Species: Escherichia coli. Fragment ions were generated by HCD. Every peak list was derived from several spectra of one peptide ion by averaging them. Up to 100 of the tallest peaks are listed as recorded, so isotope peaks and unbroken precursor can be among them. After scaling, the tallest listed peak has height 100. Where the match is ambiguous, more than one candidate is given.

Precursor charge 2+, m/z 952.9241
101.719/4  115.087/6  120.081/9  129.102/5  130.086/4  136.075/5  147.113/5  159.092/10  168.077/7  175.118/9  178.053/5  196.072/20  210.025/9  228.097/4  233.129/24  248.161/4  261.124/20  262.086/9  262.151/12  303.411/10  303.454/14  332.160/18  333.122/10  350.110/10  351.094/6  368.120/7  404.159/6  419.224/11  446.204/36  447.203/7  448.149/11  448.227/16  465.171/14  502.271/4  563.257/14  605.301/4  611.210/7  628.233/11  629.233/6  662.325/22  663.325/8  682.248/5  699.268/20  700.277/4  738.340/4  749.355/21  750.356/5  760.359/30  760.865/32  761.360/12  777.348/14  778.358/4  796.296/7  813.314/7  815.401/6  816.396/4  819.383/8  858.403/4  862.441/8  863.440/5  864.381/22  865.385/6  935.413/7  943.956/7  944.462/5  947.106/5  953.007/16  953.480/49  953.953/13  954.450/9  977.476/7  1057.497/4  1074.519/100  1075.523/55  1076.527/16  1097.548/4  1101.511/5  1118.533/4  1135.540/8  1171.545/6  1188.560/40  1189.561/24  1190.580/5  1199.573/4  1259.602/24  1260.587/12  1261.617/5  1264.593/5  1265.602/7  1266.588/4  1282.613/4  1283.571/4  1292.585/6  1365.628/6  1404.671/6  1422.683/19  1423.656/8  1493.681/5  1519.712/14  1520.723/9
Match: [Acetyl]-GNGDPYANPLSDVDWSR
Match confidence: 99%
Other possibilities: none
Monoisotopic mass: 1903.8337 Da; Share of listed intensity explained: 61%; Order not shown by the fragments: G1-D4, P5-Y6
Matched peaks:
immonium Y 136.075
immonium W 159.092
y1 175.118
b2-H2O 196.072
internal PY-CO 233.129
internal PY 261.124
y2 262.151
internal PYA 332.160
b4-H2O 368.120
internal PYAN 446.204
internal PYAN+i 447.203
y3 448.227
b5-H2O 465.171
y4 563.257
b6-H2O 628.233
b6-H2O+i 629.233
y5 662.325
y5+i 663.325
b7-H2O 699.268
b7-H2O+i 700.277
y13^2 760.359
y13^2+i 760.865
y13^2+2i 761.360
y6 777.348
y6+i 778.358
b8-H2O 813.314
y7 864.381
y7+i 865.385
y8 977.476
y9-NH3 1057.497
y9 1074.519
y9+i 1075.523
y9+2i 1076.527
y10-NH3 1171.545
y10 1188.560
y10+i 1189.561
y10+2i 1190.580
y11 1259.602
y11+i 1260.587
y13 1519.712
y13+i 1520.723